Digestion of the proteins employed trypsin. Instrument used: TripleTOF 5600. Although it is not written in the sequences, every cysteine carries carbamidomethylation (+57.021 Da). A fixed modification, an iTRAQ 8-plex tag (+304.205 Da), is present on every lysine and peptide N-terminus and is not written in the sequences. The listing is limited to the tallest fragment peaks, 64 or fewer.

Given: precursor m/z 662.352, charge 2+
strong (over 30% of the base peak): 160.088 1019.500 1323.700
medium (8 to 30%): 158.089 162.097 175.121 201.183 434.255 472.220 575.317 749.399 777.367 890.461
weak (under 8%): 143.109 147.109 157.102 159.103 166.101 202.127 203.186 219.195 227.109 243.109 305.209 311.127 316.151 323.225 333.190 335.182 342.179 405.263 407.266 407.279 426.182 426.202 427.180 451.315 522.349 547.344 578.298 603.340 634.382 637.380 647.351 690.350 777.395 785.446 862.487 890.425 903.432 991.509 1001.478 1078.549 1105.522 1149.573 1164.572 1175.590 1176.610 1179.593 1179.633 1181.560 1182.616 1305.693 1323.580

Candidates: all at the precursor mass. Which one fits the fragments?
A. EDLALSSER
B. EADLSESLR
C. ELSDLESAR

Chosen: C (ELSDLESAR). Matched b and y ions per candidate: 4 for A, 4 for B and 14 for C.

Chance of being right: 99%
What each peak is:
* 575.317 = y5
* 434.255 = b1
* 890.461 = y8
* 749.399 = b4
* 158.089 = y1-17
* 175.121 = y1
* 777.367 = y7
* 547.344 = b2
* 991.509 = b6
* 862.487 = b5
* 690.350 = y6
* 333.190 = y3
* 316.151 = internal LSD
* 1078.549 = b7
* 634.382 = b3
* 1149.573 = b8